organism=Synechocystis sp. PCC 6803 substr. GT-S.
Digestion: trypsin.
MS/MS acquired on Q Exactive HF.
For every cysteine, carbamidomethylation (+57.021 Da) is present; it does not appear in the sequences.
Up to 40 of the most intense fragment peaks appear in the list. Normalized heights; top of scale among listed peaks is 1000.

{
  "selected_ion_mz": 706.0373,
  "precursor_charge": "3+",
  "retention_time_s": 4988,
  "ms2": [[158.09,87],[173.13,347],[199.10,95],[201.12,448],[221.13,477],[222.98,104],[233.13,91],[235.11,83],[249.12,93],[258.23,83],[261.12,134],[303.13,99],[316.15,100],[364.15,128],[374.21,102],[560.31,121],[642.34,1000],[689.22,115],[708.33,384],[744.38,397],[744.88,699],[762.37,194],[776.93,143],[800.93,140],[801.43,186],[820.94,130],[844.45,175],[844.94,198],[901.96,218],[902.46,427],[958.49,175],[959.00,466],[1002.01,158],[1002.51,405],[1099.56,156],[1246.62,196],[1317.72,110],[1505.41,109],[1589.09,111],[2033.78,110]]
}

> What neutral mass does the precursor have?
From (m/z − 1.00728) × 3 we get 2115.090 Da.

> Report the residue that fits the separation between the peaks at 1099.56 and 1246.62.
The interval measures 147.06 and matches phenylalanine (F), residue mass 147.07.

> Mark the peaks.
560.31 y5, 762.37 y7 +SD, 1099.56 y10 +SHL, 1246.62 y11 +F, 744.38 y14++ +GAI, 800.93 y15++ +L, 844.45 y16++ +S, 901.96 y17++ +D, 958.49 y18++ +L, 1002.01 y19++ +S, 201.12 b2 +IS, 158.09 y1-NH3, 173.13 a2, 316.15 int. SLD, 744.88 y14++ isotope, 801.43 y15++ isotope, 902.46 y17++ isotope

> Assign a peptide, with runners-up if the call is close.
ISLDSLGAIFSHLSDSAQVR
Certainty: almost certain, 99%

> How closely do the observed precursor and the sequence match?
Calc. m/z 706.0393, error -2.8 ppm.

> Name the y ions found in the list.
y5, y7, y10, y11, y14, y15, y16, y17, y18 and y19.

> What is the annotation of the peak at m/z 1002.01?
The peak at m/z 1002.01 belongs to y19++, i.e. the last 19 residues (SLDSLGAIFSHLSDSAQVR), charge 2+.

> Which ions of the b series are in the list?
b2.